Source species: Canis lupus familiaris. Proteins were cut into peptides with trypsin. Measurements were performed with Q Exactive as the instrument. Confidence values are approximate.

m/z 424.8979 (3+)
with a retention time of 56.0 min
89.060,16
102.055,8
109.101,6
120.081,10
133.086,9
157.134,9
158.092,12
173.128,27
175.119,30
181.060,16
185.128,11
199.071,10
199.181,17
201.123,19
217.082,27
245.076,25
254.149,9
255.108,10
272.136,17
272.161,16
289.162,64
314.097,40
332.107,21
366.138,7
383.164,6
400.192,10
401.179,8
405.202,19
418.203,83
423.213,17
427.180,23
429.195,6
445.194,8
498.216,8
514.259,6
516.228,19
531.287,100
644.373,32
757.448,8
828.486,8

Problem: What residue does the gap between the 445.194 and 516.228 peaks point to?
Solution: The distance between the peaks is 71.034, which fits the residue mass of alanine (A), 71.037.

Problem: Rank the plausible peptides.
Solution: DESLALLIENR (secure, 99%)

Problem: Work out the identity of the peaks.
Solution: y1 = 175.119, y2 = 289.162, y3 = 418.203, y4 = 531.287, y5 = 644.373, y6 = 757.448, y7 = 828.486, b2 = 245.076, b3 = 332.107, b4 = 445.194, b5 = 516.228, y1-NH3 = 158.092, y2-NH3 = 272.136, y3-H2O = 400.192, y3-NH3 = 401.179, y4-NH3 = 514.259, b3-H2O = 314.097, b4-H2O = 427.180, b5-H2O = 498.216, a2 = 217.082, internal LA-CO = 157.134, internal SL-CO = 173.128, internal LA = 185.128, internal SL = 201.123, internal SLA-H2O = 254.149, internal SLA = 272.161, imm E = 102.055

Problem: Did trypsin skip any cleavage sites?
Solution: No, none.

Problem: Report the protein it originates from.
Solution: Transferrin receptor protein 1 (TFRC, Q9GLD3), residues 171 to 181; number of other genes with the same peptide: 3.